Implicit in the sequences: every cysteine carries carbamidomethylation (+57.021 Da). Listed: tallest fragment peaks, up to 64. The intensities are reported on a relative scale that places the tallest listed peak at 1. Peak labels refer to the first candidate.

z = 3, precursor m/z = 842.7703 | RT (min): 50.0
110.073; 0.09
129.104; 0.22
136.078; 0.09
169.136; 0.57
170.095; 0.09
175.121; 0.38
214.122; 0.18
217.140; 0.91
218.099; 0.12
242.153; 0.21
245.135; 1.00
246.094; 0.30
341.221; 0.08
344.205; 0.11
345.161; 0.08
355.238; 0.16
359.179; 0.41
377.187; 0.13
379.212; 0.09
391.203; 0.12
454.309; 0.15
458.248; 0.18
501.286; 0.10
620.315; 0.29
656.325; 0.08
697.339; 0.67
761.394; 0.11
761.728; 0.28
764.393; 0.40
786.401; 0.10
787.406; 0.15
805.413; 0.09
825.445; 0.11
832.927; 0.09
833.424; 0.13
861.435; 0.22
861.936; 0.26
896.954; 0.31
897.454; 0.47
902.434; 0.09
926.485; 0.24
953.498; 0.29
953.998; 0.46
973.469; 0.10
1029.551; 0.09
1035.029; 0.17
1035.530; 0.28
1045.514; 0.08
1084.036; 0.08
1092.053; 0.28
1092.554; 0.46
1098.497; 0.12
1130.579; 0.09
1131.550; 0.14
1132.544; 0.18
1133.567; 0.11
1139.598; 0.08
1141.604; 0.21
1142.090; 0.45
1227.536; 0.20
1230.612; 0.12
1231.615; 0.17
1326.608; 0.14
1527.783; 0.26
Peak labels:
  175.121 y1 +R
  697.339 y5
  926.485 y7 +TK
  1139.598 y9 +NV
  1527.783 y12 +PYQ
  764.393 y12^2+
  832.927 y13^2+ +H
  861.435 y14^2+ +G
  896.954 y15^2+ +A
  953.498 y16^2+ +L
  1035.029 y17^2+ +Y
  1092.053 y18^2+ +N
  761.394 y19^3+ +V
  245.135 b2 +LM
  344.205 b3 +V
  458.248 b4 +N
  217.140 a2
  214.122 internal VN
  242.153 internal LAG
  345.161 internal MVN
  377.187 internal VNY
  379.212 internal LAGH
  391.203 internal NYL
  110.073 imm(H)
  136.078 imm(Y)
  761.728 y19^3+ 13C
  833.424 y13^2+ 13C
  861.936 y14^2+ 13C
  897.454 y15^2+ 13C
  953.998 y16^2+ 13C
  1035.530 y17^2+ 13C
  1092.554 y18^2+ 13C
Proposed peptides:
* LMVNYLAGHPYQNVTKPFYDR - 99%
Modified residues: none | Molecular formula: C117H172N30O31S | Protein: asparagine synthase (glutamine-hydrolyzing) (asnB, A0AAW9JPU1) | Protein positions: 439-459 | Species: Carnobacterium maltaromaticum | Neutral mass: 2525.289 Da

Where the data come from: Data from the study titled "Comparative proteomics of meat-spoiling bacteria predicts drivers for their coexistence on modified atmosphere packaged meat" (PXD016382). Conditions of this sample: material: bacterial cells; medium: meat simulation medium; time: exponential growth phase. Peptides were produced with trypsin as the protease. MS2 spectra: HCD, acquired on Q Exactive HF-X.